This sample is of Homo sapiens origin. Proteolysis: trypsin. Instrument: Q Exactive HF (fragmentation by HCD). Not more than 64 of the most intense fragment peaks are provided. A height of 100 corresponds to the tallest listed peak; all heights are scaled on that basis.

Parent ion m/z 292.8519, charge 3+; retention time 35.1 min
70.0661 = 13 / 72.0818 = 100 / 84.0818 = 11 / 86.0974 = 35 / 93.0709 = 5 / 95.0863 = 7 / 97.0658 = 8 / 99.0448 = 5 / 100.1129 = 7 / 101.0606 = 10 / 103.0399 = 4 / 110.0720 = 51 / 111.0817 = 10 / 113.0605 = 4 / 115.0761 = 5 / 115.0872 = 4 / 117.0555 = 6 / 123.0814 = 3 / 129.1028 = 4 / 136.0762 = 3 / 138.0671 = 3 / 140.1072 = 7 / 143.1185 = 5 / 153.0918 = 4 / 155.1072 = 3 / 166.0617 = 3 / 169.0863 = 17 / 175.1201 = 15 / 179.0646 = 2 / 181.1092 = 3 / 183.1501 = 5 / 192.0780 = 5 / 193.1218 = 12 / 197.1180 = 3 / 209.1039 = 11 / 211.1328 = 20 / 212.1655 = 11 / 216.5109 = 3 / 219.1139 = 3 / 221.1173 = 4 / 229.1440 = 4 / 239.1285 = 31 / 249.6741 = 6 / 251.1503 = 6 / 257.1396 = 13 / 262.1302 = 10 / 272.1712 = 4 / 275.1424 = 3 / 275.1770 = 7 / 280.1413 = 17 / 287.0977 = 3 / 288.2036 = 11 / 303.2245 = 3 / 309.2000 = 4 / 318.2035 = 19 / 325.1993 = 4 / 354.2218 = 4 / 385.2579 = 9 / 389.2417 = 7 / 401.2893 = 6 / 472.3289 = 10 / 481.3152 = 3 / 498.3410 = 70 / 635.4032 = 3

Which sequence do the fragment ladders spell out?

Precursor m/z 292.8519 at 3+ works out to 875.534 Da neutral mass.

The y-ion series, read from the C-terminus, with a start of 19.018 (water plus a proton):
y1 175.1201: +156.1023 = R
y2 288.2036: +113.0835 = L/I
y3 401.2893: +113.0857 = L/I
y4 498.3410: +97.0517 = P
y5 635.4032: +137.0622 = H
From the last y ion to the intact peptide (MH+): 241.14 = possibly L/I + Q

Putting the steps together: (241.14 Da)HPLLR. This is not a full sequence. L = Leu or Ile.

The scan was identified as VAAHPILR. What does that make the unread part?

241.14 Da is VAA, whose residues add up to 241.143.
Total: 875.534 Da calculated, 875.534 Da from the precursor.

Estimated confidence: confident
Peaks accounted for:
Imm-V	72.0818
y4	498.3410
Imm-H	110.0720
Imm-L/I	86.0974
y5(2+)	318.2035
AAH internal	280.1413
y1	175.1201
Imm-P	70.0661
y2	288.2036
AH internal	209.1039
y7(2+)	389.2417
y4(2+)	249.6741
y3	401.2893
a2	143.1185
y5	635.4032
AH-CO internal	181.1092
y4-NH3	481.3152